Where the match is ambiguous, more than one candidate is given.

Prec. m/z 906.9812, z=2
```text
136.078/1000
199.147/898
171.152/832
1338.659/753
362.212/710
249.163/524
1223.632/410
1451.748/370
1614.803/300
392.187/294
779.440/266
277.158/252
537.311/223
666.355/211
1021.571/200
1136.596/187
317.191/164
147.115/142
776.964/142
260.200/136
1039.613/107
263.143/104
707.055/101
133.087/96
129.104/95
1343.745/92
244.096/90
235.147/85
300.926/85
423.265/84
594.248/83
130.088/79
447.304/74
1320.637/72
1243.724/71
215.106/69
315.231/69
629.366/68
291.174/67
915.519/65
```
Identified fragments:
y1	147.12
y2	260.20
y3	423.27
y4	537.31
y5	666.36
y6	779.44
y8	1021.57
y9	1136.60
y10	1223.63
y11	1338.66
y12	1451.75
y13	1614.80
b2	199.15
b3	362.21
y1-H2O	129.10
y1-NH3	130.09
a2	171.15
VY-CO internal	235.15
EN internal	244.10
YL-CO internal	249.16
VY internal	263.14
YL internal	277.16
YLD internal	392.19
immonium Y	136.08
Leading candidate: VVYLDSDLELENYLK (confident)
Mods: none
Formula: C83H129N17O28
Monoisotopic mass: 1811.9193 Da
Precursor error: +15.7 ppm
Explained intensity: 85%
Protein: DNA gyrase subunit B (gyrB, A0AAW8RA03)
Taxon: Carnobacterium divergens
Observed mass: 1811.948 Da
Order taken from the database: L8-E9

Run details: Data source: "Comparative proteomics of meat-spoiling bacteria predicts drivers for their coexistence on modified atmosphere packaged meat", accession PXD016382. Enzyme used for proteolysis: trypsin. Mass spectrometer: Q Exactive HF-X. Fragmentation method: HCD.